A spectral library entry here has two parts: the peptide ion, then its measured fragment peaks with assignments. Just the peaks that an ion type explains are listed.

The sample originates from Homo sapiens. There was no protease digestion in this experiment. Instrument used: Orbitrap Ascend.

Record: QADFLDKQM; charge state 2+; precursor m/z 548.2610
120.081:100 "immonium F";
260.107:29 "y2-18";
261.091:21 "y2-17";
278.117:19 "y2";
297.120:19 "b3-18";
406.210:18 "y3";
445.172:33 "b4-17";
504.214:26 "y4-17";
521.237:45 "y4";
634.326:30 "y5";
672.300:42 "b6-18";
800.396:31 "b7-18";
896.421:20 "y7";
928.452:32 "b8-18"
Chance of being right: 99%

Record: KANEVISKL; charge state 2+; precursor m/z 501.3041
132.102:3 "y1";
183.113:2 "b2-17";
260.197:4 "y2";
347.230:3 "y3";
492.300:2 "prec-18^2+";
542.292:3 "b5";
627.383:2 "a6";
655.378:9 "b6";
724.400:2 "b7-18";
742.411:9 "b7";
802.468:3 "y7";
870.506:7 "b8";
873.505:7 "y8";
1001.602:100 "prec"
Chance of being right: 99%

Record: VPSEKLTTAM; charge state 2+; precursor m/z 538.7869
150.059:10 "y1";
169.134:6 "a2";
197.129:5 "b2";
221.095:6 "y2";
541.294:3 "b5";
664.372:3 "y6";
793.414:3 "y7";
880.443:22 "y8";
927.516:4 "b9";
977.498:100 "y9"
Chance of being right: 99%

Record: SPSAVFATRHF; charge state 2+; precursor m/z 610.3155
110.071:9 "immonium H";
120.081:20 "immonium F";
157.097:12 "a2";
166.086:22 "y1";
185.092:9 "b2";
303.145:9 "y2";
325.151:12 "b4-18";
343.160:15 "b4";
414.235:8 "a5";
442.229:12 "b5";
560.294:13 "y4";
631.333:27 "y5";
778.400:100 "y6";
877.468:35 "y7";
948.508:16 "y8";
1035.539:22 "y9";
1132.589:23 "y10"
Chance of being right: 99%

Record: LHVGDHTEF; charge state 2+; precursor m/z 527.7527
110.071:26 "immonium H";
120.081:18 "immonium F";
223.155:18 "a2";
231.098:9 "internal-TE";
251.150:100 "b2";
277.119:19 "y2-18";
330.169:8 "b6^2+";
350.219:17 "b3";
436.207:10 "b8-18^2+";
462.205:16 "y8-18^2+";
533.235:7 "y4";
631.331:10 "a6";
659.326:9 "b6";
687.275:9 "y6-18";
705.289:20 "y6";
742.365:20 "b7-18";
760.376:30 "b7";
786.345:36 "y7-18";
804.352:77 "y7";
889.412:41 "b8";
941.418:48 "y8"
Chance of being right: 99%

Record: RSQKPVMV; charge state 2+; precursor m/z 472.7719
249.127:7 "y2";
299.177:2 "b5^2+";
372.200:3 "b3";
445.248:2 "y4";
483.267:1 "b4-17";
500.295:10 "b4";
668.422:18 "a6";
696.416:27 "b6";
799.460:18 "a7";
827.457:16 "b7";
944.534:100 "prec"
Chance of being right: 98%